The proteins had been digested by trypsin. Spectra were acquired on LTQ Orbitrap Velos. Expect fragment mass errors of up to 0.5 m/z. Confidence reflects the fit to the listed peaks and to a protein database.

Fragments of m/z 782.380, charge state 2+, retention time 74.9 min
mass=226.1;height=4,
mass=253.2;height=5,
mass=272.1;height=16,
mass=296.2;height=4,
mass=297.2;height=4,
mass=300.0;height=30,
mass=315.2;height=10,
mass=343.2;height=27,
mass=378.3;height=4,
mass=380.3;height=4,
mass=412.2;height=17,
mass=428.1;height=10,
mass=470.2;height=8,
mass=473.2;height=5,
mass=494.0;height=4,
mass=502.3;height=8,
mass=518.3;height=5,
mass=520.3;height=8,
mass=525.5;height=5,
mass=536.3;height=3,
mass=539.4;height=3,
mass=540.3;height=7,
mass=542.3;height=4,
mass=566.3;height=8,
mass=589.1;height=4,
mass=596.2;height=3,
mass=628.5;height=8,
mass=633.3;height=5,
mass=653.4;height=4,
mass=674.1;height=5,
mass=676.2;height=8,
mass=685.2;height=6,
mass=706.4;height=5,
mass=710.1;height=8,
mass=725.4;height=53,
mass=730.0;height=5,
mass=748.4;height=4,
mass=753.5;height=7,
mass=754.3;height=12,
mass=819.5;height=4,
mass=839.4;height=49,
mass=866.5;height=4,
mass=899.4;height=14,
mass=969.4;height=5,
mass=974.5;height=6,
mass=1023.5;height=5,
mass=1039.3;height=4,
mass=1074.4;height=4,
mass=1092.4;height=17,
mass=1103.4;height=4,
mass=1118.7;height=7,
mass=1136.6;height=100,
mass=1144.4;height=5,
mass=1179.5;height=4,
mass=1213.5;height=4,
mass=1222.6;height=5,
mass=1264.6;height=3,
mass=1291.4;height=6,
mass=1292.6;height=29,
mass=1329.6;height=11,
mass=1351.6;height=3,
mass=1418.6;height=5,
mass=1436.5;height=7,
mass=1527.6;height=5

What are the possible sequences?
[Acetyl]-ADAQPAENPGVEAPR
Conf.: firm, 99%
Other possibilities: nothing close

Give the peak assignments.
y2 or a3 272.1; b3 300.0; y3 343.2; b4 428.1; y10^2+ 520.3; b6 596.2; y6 628.5; y7 725.4; y8 839.4; b11-H2O 1074.4; b11 1092.4; y11 1136.6; b13 1292.6